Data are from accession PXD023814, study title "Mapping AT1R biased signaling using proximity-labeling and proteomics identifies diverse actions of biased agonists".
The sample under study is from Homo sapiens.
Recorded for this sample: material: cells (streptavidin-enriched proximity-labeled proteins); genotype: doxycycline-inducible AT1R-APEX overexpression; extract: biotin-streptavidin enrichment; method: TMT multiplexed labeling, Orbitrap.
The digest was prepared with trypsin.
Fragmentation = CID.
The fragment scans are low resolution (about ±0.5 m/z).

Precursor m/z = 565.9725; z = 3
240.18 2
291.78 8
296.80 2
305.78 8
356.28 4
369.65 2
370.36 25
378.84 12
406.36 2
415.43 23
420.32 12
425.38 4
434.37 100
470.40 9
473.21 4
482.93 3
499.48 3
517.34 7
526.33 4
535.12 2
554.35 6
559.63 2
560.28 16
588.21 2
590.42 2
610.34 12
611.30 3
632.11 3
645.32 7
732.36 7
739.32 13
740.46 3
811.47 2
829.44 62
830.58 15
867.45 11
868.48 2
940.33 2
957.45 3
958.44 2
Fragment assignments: 645.32 is y6+, 732.36 is y7+ +S, 829.44 is y8+ +P, 415.43 is y8++, 957.45 is y9+ +Q, 473.21 is b3+ +[+229.1629]-VGS, 610.34 is b4+ +H, 305.78 is b4++, 739.32 is b5+ +E, 370.36 is b5++, 867.45 is b6+ +Q, 434.37 is b6++, 482.93 is b7++ +P, 526.33 is b8++ +S, 590.42 is b10++ +GA, 811.47 is y8-H2O+, 406.36 is y8-H2O++, 470.40 is y9-H2O++, 560.28 is p-H2O+++, 611.30 is b4+ 13C, 740.46 is b5+ 13C, 830.58 is y8+ 13C, 868.48 is b6+ 13C, 958.44 is y9+ 13C
Assignment: [+229.1629]-VGSHEQPSGATLQR
Probability: 99%
Close rivals: nothing close
Mods: a TMT 6/10/11-plex tag on the N-terminus | Elemental formula: C68[13C]4H119N22[15N]O24 | Calculated mass: 1694.8903 Da | From protein: Protein MTSS 2 (MTSS2, Q765P7) | Residues: 381-394 | Protein's organism: Homo sapiens | Order not fixed by the main ion series: V1-S3, G9-A10, T11-R14